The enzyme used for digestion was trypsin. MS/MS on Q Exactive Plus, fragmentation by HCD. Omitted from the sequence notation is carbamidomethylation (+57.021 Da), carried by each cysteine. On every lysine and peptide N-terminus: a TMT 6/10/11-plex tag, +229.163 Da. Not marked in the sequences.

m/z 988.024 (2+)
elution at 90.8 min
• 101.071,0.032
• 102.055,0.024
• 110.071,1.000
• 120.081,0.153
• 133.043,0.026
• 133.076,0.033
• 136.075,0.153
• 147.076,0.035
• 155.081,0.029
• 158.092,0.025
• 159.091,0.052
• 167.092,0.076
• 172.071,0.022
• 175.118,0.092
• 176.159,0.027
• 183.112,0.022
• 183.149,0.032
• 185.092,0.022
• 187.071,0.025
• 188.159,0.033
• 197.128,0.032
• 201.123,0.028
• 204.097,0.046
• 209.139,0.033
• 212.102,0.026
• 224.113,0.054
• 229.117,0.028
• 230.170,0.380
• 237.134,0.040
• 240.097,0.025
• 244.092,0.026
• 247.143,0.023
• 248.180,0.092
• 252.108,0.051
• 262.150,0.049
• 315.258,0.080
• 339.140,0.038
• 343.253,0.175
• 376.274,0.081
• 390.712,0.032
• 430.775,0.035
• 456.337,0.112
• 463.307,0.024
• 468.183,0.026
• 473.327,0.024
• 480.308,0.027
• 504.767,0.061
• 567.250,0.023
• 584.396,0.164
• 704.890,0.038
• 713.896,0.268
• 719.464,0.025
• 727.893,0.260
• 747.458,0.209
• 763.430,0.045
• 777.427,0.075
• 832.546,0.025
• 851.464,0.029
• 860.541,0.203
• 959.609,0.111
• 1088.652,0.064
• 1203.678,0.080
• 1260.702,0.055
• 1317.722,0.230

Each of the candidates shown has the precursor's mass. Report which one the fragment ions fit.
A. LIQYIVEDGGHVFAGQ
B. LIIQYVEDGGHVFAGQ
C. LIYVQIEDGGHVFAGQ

Candidate A, LIQYIVEDGGHVFAGQ. For the b and y ions, the match counts are 14 for A, 12 for B and 11 for C.

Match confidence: very high
What each peak is:
mz,ion
101.071,Imm-Q
102.055,Imm-E
110.071,Imm-H
120.081,Imm-F
136.075,Imm-Y
147.076,y1
187.071,y2-NH3
201.123,internal VE-CO
204.097,y2
209.139,internal HV-CO
229.117,internal VE
230.170,whole tag
237.134,internal HV
247.143,internal VF
252.108,internal GGH
315.258,a1
343.253,b1
456.337,b2
584.396,b3
719.464,a4
727.893,b11 2+
747.458,b4
777.427,b12 2+
832.546,a5
860.541,b5
959.609,b6
1088.652,b7
1203.678,b8
1260.702,b9
1317.722,b10